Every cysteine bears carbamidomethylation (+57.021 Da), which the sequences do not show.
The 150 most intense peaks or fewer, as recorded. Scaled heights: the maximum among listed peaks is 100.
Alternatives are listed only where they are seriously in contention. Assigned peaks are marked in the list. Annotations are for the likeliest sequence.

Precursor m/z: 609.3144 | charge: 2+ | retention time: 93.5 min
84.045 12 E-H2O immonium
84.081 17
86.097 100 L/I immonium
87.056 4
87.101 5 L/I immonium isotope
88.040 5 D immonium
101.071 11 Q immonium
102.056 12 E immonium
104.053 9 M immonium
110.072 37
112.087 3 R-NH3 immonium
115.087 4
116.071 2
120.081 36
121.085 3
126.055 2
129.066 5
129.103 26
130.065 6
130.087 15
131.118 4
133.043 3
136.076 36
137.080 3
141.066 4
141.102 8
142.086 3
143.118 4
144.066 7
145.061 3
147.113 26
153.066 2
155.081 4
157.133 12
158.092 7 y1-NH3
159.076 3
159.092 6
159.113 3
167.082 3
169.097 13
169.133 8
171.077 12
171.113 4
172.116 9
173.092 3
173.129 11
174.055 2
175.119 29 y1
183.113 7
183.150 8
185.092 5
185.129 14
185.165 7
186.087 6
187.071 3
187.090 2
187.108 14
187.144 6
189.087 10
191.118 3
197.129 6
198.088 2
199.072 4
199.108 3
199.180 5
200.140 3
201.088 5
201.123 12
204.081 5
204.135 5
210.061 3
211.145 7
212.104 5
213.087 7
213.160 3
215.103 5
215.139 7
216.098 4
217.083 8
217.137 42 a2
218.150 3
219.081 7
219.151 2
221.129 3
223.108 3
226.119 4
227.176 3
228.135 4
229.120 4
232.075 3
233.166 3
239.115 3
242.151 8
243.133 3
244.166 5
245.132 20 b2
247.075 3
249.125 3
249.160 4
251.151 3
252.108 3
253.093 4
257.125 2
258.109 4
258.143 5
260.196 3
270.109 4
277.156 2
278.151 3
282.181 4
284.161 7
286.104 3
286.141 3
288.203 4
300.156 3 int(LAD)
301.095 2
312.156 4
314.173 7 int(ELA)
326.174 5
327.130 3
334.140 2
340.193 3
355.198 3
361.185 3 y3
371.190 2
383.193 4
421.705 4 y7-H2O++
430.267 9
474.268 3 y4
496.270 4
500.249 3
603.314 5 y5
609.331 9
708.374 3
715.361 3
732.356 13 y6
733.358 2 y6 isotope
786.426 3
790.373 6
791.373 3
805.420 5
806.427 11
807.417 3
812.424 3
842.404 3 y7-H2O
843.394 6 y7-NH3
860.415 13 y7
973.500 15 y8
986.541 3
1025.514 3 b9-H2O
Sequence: MILQEELADR (confident, 99%)
PTMs: none
Mass error: +1.7 ppm
Backbone bonds with an ion: 7 of 9
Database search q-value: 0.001
Protein match: Ribosomal RNA processing protein 1 homolog (rrp-1, Q18674)
Precursor neutral mass: 1216.614 Da

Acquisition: Species in the dataset: Caenorhabditis elegans and Homo sapiens. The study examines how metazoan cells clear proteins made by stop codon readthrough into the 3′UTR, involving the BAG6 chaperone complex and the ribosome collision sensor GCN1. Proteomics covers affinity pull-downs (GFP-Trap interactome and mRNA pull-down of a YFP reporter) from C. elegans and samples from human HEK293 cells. The proteins had been digested by trypsin. Data were collected with HCD fragmentation on Q Exactive HF.